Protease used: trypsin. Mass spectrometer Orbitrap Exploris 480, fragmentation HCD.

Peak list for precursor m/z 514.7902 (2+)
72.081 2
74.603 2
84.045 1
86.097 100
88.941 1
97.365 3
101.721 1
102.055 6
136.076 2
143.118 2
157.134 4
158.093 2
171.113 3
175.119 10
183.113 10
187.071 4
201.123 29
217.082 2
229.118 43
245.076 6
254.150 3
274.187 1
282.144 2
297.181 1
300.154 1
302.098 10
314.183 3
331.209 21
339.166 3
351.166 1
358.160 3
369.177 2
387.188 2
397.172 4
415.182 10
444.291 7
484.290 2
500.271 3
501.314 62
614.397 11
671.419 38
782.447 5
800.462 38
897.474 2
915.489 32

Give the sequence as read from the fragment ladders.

A precursor at m/z 514.7902 with charge 2+ means a neutral mass of 1027.566 Da.

y series from the C-terminal end, starting value H2O + H+ (19.018):
y1 175.119: +156.101 = R
y2 274.187: +99.068 = V
y3 331.209: +57.022 = G
y4 444.291: +113.082 = L/I
y5 501.314: +57.023 = G
y6 614.397: +113.083 = L/I
y7 671.419: +57.022 = G
y8 800.462: +129.043 = E
y9 915.489: +115.027 = D
The last y ion falls 113.08 short of MH+, which corresponds to L/I

b fragments, read from the N-terminus, starting with one proton (1.007):
b2 229.118: +228.111 = possibly D + L/I, or E + V, or M + P
b3 358.160: +129.042 = E
b4 415.182: +57.022 = G

Match = LDEGIGIGVR, mass (calc.) = 1027.566 Da. These steps cannot tell L from I.

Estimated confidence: 99%
Labelled peaks:
- 72.081: V immonium
- 84.045: E-H2O immonium
- 86.097: L/I immonium
- 102.055: E immonium
- 143.118: int(GI-CO)
- 158.093: y1-NH3+
- 171.113: int(GI)
- 175.119: y1+
- 187.071: int(EG)
- 201.123: a2+
- 217.082: int(DE-CO)
- 229.118: b2+
- 245.076: int(DE)
- 274.187: y2+
- 282.144: int(EGI-H2O)
- 300.154: int(EGI)
- 302.098: int(DEG)
- 314.183: y3-NH3+
- 331.209: y3+
- 358.160: b3+
- 387.188: a4+
- 397.172: b4-H2O+
- 415.182: b4+
- 444.291: y4+
- 484.290: y5-NH3+
- 501.314: y5+
- 614.397: y6+
- 671.419: y7+
- 782.447: y8-H2O+
- 800.462: y8+
- 897.474: y9-H2O+
- 915.489: y9+